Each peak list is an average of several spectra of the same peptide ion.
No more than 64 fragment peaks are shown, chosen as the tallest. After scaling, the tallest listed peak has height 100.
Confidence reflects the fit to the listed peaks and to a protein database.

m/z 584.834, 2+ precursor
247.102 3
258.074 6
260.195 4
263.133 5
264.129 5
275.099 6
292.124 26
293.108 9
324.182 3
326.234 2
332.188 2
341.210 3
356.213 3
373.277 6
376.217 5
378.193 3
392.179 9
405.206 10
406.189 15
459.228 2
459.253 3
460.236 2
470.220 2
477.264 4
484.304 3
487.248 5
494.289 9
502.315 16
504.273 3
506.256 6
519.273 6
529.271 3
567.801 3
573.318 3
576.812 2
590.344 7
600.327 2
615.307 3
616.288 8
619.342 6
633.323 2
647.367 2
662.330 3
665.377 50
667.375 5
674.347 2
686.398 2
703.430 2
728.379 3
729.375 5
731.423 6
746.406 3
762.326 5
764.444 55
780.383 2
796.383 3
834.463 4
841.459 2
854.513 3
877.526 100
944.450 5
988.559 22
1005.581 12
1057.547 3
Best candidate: YQLVYELLK
Est. probability: 99%
Close rivals: none in contention
Chemical formula: C57H89N11O15
Monoisotopic mass: 1167.6540 Da
Matched intensity: 75%
Cleavages seen: 7 of 8
Assignments:
y2 260.195
VY internal 263.133
a2 264.129
b2-NH3 275.099
b2 292.124
YE internal 293.108
QLV internal 341.210
ELL internal 356.213
y3 373.277
LVY internal 376.217
VYE internal 392.179
b3 405.206
YEL internal 406.189
y4-H2O 484.304
b4-NH3 487.248
y8-H2O^2 494.289
y4 502.315
b4 504.273
YELL internal 519.273
y5-H2O 647.367
y5 665.377
y6 764.444
b6 796.383
y7 877.526
y8-NH3 988.559
y8 1005.581

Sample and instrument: Sample organism: Zea mays. Fragmentation | CID.